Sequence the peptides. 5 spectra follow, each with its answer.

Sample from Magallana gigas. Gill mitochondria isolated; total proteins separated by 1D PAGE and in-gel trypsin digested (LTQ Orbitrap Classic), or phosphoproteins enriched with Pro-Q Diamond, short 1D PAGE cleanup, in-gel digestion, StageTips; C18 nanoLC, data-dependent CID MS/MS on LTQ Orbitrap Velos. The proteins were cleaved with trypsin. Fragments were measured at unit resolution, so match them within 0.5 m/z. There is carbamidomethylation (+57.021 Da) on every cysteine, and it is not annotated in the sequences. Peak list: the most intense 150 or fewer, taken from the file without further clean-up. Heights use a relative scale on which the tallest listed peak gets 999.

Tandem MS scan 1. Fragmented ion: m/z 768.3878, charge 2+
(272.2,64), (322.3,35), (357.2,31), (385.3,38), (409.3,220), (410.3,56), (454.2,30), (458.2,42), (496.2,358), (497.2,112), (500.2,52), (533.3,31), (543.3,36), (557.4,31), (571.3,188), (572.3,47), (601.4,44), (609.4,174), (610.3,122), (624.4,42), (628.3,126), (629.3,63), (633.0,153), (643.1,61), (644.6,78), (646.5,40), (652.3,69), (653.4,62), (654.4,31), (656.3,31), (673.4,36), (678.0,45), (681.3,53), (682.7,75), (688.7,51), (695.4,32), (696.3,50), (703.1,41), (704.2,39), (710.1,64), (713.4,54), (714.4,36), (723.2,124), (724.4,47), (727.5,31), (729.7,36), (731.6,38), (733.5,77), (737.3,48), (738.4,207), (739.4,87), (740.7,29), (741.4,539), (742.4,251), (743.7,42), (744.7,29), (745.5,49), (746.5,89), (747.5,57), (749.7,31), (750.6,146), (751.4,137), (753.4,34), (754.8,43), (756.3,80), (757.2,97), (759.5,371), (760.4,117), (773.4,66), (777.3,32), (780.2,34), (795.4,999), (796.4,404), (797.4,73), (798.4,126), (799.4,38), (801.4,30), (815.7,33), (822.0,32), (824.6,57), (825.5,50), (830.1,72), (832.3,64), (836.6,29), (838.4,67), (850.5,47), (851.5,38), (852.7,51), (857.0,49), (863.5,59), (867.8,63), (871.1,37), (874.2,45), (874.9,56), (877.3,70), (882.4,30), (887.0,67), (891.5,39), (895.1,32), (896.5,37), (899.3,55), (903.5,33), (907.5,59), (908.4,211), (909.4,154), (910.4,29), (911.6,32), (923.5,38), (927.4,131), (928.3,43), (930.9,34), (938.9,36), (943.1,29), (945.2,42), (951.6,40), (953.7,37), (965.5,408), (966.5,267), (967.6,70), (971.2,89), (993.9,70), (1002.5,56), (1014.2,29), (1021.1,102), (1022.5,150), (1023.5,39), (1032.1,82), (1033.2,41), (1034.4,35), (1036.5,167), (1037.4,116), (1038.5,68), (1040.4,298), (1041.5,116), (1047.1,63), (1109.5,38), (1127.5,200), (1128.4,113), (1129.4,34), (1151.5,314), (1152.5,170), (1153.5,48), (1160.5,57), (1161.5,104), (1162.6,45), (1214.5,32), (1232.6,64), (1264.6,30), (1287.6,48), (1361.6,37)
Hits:
  GDVIDAGIGEISSFR	high, 99%
Marked peaks: 357.2 [a4]; 385.3 [b4]; 409.3 [y3]; 410.3 [y3 isotope]; 496.2 [y4]; 497.2 [y4 isotope]; 500.2 [b5]; 543.3 [a6]; 571.3 [b6]; 572.3 [b6 isotope]; 609.4 [y5]; 628.3 [b7]; 629.3 [b7 isotope]; 633.0 [y12++]; 738.4 [y6]; 739.4 [y6 isotope]; 741.4 [b8]; 742.4 [b8 isotope]; 759.5 [parent-H2O++]; 777.3 [y7-H2O]; 795.4 [y7]; 796.4 [y7 isotope]; 798.4 [b9]; 799.4 [b9 isotope]; 908.4 [y8]; 927.4 [b10]; 928.3 [b10 isotope]; 965.5 [y9]; 966.5 [y9 isotope]; 1022.5 [b11-H2O]; 1023.5 [b11-H2O isotope]; 1036.5 [y10]; 1037.4 [y10 isotope]; 1040.4 [b11]; 1041.5 [b11 isotope]; 1109.5 [b12-H2O]; 1127.5 [b12]; 1128.4 [b12 isotope]; 1151.5 [y11]; 1152.5 [y11 isotope]; 1214.5 [b13]; 1264.6 [y12]; 1361.6 [b14]

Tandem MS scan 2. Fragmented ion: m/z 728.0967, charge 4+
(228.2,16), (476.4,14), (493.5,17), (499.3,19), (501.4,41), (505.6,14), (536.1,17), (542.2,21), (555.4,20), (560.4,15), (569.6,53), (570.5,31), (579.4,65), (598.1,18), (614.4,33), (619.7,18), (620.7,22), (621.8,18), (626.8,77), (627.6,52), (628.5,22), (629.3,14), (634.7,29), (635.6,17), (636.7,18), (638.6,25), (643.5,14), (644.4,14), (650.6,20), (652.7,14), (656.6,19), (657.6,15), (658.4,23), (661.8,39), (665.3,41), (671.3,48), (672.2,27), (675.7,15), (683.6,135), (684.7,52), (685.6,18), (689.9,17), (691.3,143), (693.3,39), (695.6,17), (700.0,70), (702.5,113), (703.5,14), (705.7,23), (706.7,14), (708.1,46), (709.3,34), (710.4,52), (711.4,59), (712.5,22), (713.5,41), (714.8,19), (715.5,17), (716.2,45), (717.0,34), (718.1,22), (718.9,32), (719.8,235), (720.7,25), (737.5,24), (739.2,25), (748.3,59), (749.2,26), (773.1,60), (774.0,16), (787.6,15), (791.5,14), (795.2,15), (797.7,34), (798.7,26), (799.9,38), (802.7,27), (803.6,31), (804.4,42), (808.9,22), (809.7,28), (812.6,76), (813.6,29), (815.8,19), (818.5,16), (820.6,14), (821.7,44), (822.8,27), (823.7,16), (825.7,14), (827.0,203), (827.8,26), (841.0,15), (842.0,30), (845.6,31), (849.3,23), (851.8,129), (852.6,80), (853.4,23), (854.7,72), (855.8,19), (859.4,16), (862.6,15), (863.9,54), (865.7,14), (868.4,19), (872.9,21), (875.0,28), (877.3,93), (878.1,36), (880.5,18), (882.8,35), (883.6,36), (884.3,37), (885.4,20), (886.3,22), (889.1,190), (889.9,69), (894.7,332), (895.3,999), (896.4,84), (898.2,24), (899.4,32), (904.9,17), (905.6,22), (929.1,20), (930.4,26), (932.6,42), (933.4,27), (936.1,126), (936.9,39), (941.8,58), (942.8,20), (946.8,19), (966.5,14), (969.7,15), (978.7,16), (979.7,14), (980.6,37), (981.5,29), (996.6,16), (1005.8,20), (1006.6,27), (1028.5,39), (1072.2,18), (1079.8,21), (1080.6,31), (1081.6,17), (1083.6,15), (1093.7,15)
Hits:
  NIEERQEEEEEEIDEKELHNVLR	high, 99%
Marked peaks: 501.4 [y4]; 683.6 [y11++]; 851.8 [y20+++]; 877.3 [y14++]; 889.1 [y21-H2O+++ or y21-NH3+++]; 894.7 [y21+++]; 899.4 [b7]; 1028.5 [b8]

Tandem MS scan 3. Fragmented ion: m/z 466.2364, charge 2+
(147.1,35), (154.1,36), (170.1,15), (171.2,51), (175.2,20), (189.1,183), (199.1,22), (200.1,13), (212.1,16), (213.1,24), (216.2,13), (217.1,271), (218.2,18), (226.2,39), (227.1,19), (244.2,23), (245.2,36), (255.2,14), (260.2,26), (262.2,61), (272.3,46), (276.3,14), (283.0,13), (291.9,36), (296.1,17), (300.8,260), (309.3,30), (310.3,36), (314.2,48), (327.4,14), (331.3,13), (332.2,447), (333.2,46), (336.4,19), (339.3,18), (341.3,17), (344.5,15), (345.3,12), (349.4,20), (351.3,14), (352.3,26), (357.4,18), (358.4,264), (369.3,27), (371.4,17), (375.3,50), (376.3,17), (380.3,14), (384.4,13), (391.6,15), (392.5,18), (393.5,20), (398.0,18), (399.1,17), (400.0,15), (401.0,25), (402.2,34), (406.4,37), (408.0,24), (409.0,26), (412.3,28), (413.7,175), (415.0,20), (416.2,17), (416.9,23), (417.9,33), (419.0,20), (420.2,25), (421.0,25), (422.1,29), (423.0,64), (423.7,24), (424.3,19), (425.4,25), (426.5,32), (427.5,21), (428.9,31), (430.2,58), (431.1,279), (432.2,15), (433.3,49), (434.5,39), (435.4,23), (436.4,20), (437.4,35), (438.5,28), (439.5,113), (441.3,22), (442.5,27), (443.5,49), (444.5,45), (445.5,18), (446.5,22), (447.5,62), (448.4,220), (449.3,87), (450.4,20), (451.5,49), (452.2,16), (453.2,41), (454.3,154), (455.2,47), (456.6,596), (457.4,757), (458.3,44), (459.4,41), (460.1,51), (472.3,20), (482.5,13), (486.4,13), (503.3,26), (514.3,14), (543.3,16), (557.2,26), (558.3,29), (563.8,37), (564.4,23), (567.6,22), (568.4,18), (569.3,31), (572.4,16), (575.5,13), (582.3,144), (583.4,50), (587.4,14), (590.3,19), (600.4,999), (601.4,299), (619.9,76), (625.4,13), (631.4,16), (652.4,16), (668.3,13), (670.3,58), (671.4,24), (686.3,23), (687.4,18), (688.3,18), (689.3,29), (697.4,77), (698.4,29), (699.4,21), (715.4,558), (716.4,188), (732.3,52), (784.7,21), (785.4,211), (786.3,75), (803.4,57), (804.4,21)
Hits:
  SEDPKIDK	fairly high, 90%
Marked peaks: 147.1 [y1]; 189.1 [a2]; 199.1 [b2-H2O]; 217.1 [b2]; 262.2 [y2]; 300.8 [y5++]; 314.2 [b3-H2O]; 332.2 [b3]; 358.4 [y6++]; 375.3 [y3]; 376.3 [y3 isotope]; 413.7 [y7-H2O++]; 457.4 [parent-H2O++]; 557.2 [b5]; 582.3 [y5-H2O]; 600.4 [y5]; 601.4 [y5 isotope]; 670.3 [b6]; 671.4 [b6 isotope]; 697.4 [y6-H2O]; 715.4 [y6]; 716.4 [y6 isotope]; 785.4 [b7]; 786.3 [b7 isotope]

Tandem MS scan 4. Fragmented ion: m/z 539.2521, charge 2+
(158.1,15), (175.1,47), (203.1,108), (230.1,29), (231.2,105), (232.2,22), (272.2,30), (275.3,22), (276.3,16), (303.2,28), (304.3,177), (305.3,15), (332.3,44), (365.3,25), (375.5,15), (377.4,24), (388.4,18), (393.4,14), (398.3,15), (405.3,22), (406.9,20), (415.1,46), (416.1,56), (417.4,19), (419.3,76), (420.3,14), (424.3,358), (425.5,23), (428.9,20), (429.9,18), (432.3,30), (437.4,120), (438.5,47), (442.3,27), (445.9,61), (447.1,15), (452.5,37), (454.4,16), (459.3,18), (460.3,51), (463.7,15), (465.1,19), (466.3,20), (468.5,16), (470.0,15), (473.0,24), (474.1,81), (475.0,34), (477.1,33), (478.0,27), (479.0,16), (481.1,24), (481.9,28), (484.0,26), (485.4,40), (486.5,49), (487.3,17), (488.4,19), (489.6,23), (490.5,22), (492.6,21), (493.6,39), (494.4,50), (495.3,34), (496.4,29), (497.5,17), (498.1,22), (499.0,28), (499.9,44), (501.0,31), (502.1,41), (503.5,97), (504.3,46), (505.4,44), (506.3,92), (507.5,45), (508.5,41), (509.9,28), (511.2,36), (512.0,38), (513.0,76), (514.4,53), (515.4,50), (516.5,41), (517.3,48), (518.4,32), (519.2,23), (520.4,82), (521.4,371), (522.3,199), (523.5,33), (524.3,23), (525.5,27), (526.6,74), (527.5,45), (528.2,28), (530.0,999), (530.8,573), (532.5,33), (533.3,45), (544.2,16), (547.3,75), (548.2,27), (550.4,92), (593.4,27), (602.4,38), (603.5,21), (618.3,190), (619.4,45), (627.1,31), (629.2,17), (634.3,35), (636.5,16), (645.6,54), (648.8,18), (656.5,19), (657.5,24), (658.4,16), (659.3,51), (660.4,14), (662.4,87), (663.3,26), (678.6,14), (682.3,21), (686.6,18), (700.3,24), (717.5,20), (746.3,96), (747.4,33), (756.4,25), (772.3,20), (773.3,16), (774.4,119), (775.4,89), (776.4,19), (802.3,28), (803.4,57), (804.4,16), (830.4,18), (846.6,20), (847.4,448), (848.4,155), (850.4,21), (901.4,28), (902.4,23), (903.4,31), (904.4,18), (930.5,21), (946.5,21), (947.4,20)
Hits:
  MVTQAQDER	high, 99%
Marked peaks: 175.1 [y1]; 203.1 [a2]; 231.2 [b2]; 304.3 [y2 or a3]; 419.3 [y3]; 420.3 [y3 isotope]; 424.3 [y7++]; 460.3 [b4]; 474.1 [y8++]; 530.0 [parent-H2O++]; 547.3 [y4]; 548.2 [y4 isotope]; 618.3 [y5]; 619.4 [y5 isotope]; 659.3 [b6]; 660.4 [b6 isotope]; 746.3 [y6]; 747.4 [y6 isotope]; 756.4 [b7-H2O]; 774.4 [b7]; 847.4 [y7]; 848.4 [y7 isotope]; 903.4 [b8]; 904.4 [b8 isotope]; 946.5 [y8]

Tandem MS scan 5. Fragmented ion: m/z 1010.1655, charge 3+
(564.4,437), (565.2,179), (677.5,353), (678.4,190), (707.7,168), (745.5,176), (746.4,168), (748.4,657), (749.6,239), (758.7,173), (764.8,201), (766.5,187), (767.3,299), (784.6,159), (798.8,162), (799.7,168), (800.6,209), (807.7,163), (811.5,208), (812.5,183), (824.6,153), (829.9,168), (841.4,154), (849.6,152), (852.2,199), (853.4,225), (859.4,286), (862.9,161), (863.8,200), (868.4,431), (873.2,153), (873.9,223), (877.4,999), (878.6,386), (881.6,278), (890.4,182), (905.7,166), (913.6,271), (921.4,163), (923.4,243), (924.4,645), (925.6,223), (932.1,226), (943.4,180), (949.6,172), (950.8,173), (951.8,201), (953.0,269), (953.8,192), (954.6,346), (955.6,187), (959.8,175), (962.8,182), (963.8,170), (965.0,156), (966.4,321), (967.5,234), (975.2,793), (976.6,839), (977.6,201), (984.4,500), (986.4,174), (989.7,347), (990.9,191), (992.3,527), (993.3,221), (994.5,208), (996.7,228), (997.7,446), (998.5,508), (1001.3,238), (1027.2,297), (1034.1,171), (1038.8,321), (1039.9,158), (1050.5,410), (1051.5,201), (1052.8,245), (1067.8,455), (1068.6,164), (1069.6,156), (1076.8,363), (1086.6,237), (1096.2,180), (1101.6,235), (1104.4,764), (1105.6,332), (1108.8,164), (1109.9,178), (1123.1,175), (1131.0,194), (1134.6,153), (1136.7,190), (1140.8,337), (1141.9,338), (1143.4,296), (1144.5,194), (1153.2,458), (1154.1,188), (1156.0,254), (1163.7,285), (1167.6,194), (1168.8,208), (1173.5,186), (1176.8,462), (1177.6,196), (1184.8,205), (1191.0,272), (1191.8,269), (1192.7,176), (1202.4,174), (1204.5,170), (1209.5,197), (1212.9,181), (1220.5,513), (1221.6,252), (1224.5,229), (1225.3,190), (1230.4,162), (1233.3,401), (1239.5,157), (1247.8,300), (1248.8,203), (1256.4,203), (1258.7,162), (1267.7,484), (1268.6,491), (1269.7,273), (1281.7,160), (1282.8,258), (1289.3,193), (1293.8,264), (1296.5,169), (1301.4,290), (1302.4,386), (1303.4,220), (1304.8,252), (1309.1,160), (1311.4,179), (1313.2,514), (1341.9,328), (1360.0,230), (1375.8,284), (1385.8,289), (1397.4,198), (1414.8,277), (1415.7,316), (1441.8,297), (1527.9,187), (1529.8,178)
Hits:
  KPDVADGGIANQDGYLFYQVEAICGSLK	high, 99%
Marked peaks: 564.4 [y5]; 565.2 [y5 isotope]; 677.5 [y6]; 678.4 [y6 isotope]; 748.4 [y7]; 749.6 [y7 isotope]; 853.4 [b9]; 877.4 [y8]; 878.6 [y8 isotope]; 881.6 [b17++]; 924.4 [b10]; 925.6 [b10 isotope]; 932.1 [y16++]; 976.6 [y9]; 977.6 [y9 isotope]; 1027.2 [b19++]; 1076.8 [b20++]; 1086.6 [y10-H2O]; 1176.8 [b22++]; 1202.4 [y22++]; 1233.3 [b23++]; 1267.7 [y11]; 1281.7 [b13]; 1313.2 [b24++]; 1341.9 [b25++]; 1414.8 [y12]; 1441.8 [b27++ or y27-H2O++]; 1527.9 [y13]